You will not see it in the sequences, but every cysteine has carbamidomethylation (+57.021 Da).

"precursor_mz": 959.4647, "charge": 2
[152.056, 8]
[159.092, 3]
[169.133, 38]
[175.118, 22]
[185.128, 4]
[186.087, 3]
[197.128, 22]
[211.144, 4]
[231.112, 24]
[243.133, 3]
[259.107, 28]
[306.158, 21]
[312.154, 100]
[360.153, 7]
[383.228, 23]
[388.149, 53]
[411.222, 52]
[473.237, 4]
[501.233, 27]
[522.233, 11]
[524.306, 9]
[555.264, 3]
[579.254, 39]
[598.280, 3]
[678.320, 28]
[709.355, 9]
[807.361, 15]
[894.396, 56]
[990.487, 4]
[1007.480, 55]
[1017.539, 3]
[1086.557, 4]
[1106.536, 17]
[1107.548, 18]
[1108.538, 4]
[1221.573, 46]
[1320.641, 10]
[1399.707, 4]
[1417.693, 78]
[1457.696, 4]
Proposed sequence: [Gln->pyro-Glu]-QFELPVDVISEVGSEMR
Confidence: 0.99
Chemical formula: C84H132N20O29S
Explained intensity: 88%
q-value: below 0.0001
Protein's organism: Ruegeria pomeroyi
Neutral mass: 1916.915 Da
Stretches of unproven order: Q1-F2, D7-V8, S14-E15
Ion assignments:
312.154 internal-PVD
1417.693 y13
894.396 y8
1007.480 y9
388.149 b3
411.222 internal-PVDV
1221.573 y11
579.254 y5
169.133 internal-PV-CO
678.320 y6
259.107 b2
501.233 b4
231.112 a2
175.118 y1
197.128 internal-PV
306.158 y2
807.361 y7
522.233 y4
1320.641 y12
524.306 internal-PVDVI
709.355 y13²⁺
360.153 a3
473.237 a4
211.144 internal-LP
598.280 b5
243.133 internal-EL

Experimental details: Organisms in this study: Alteromonas macleodii and Ruegeria pomeroyi DSS-3. Recorded for this sample: strain: DSS-3; material: cells; medium: glucose + acetate. Protease for the digest: trypsin. Instrument of acquisition: Orbitrap Fusion.